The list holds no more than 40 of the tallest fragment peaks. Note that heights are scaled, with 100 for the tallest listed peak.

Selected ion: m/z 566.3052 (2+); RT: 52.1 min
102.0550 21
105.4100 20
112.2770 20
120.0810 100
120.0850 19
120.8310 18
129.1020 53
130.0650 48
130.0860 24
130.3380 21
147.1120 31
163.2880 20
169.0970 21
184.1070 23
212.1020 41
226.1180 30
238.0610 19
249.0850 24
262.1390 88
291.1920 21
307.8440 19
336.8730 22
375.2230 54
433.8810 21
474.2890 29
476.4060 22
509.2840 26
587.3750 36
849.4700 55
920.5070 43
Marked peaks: 120.0810 is immonium F, 129.1020 is y1-H2O, 130.0860 is y1-NH3, 147.1120 is y1, 169.0970 is internal PA, 184.1070 is a2, 212.1020 is b2, 262.1390 is y2, 375.2230 is y3, 474.2890 is y4, 509.2840 is y9^2+, 587.3750 is y5, 849.4700 is y7, 920.5070 is y8
Candidate: NPADFLVLDK [firm]
Precursor mass error: -1.2 ppm
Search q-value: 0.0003
From protein: Siderophore exporter MmpL4 (mmpL4, P9WJV3)
Protein's organism: Mycobacterium tuberculosis
Observed mass: 1130.596 Da
Order taken from the database: D4-F5

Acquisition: The study's record names Homo sapiens and Mycobacterium tuberculosis H37Rv. Recorded for this sample: material: exhaled breath condensate; extract: total protein, trypsin digest. The digestion used trypsin. Measurements were performed with Q Exactive HF-X as the instrument.